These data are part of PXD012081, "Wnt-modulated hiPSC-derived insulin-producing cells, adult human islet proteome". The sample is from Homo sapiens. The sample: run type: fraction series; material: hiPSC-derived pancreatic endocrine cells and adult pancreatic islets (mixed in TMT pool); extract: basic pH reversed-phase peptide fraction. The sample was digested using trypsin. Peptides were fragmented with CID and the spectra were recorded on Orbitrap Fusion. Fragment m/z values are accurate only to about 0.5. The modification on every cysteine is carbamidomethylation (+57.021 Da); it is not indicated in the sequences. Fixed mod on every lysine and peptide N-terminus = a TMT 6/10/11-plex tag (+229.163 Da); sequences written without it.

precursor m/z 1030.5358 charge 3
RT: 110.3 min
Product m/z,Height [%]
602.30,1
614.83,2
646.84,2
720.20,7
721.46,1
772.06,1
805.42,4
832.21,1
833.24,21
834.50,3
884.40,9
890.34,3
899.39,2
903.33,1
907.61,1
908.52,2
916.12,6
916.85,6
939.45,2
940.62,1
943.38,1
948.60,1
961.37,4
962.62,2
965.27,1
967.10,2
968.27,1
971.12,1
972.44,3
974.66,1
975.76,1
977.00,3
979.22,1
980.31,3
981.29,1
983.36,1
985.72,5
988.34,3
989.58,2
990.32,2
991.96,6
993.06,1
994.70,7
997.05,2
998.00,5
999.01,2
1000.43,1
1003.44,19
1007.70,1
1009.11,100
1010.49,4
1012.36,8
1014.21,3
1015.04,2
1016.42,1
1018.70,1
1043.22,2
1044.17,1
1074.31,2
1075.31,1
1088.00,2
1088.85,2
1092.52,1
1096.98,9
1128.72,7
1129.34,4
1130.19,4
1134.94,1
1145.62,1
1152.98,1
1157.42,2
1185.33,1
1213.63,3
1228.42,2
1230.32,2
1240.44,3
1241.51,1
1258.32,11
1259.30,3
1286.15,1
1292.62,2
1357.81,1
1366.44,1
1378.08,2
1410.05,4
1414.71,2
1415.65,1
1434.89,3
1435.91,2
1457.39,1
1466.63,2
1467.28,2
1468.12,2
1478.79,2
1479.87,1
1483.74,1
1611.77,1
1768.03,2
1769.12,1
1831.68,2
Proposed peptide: ECSNIPLSQPQQGEAM(ox)LANFKPR (confidence 99%)
Modifications: oxidation on M16
Protein's organism: Homo sapiens
Measured neutral mass: 3088.586 Da
Residues whose order the peaks leave open: E1-N4, P6-L7, P10-Q12, G13-L17, F20-R23
Peak labels: b5 (833.24), b9 (1258.32), b4 (720.20), y6 (961.37), b9 13C (1259.30), b9-H2O (1240.44), y15++ (980.31), y5 (890.34), y11 (1478.79), y14 (1831.68), b19++ (1157.42), b7 (1043.22), b11-NH3 (1466.63), y11 13C (1479.87), b9-H2O 13C (1241.51), b7 13C (1044.17)